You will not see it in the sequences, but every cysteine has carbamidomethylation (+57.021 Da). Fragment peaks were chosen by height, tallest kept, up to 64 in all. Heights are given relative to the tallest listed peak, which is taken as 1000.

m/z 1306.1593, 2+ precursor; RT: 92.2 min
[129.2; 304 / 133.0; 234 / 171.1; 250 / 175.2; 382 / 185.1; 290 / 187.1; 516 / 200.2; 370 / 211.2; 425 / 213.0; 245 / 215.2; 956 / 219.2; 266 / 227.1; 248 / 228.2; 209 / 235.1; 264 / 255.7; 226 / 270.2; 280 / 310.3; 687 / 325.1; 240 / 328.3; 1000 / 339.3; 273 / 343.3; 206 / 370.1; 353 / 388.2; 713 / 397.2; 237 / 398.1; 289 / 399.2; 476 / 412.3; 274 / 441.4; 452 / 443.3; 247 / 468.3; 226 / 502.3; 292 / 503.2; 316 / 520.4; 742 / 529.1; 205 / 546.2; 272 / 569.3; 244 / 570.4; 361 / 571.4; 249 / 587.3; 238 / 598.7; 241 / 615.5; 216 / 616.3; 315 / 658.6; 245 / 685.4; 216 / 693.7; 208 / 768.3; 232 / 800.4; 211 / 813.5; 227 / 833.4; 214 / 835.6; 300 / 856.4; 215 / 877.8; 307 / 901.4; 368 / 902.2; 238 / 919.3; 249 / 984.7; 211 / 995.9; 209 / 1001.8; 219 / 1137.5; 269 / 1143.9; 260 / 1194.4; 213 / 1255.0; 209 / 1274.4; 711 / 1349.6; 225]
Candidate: TLIIVDEGAYVHYVEGCTAPIYK (confidence 90%)
Elemental formula: C120H183N27O36S; Monoisotopic mass: 2610.3040 Da; Explained intensity: 26%; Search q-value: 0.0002; Observed mass: 2610.304 Da; Order taken from the database: T1-L2, V5-Y13, V14-A19, P20-I21, Y22-K23
Labelled peaks: y1-18 129.2 | a2 187.1 | b2 215.2 | y2 310.3 | b3 328.3 | b4 441.4 | y4-18 502.3 | y4 520.4 | a8 813.5 | y10 1137.5

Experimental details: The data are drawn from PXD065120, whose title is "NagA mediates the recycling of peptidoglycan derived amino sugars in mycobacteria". Species: Mycolicibacterium smegmatis. Conditions of this sample: material: whole cells; medium: Middlebrook 7H9; time: mid-exponential phase (OD600 0.8); genotype: wild type. Protein digestion was performed with trypsin. The instrument in this experiment was Orbitrap Fusion. Expect fragment mass errors of up to 0.5 m/z.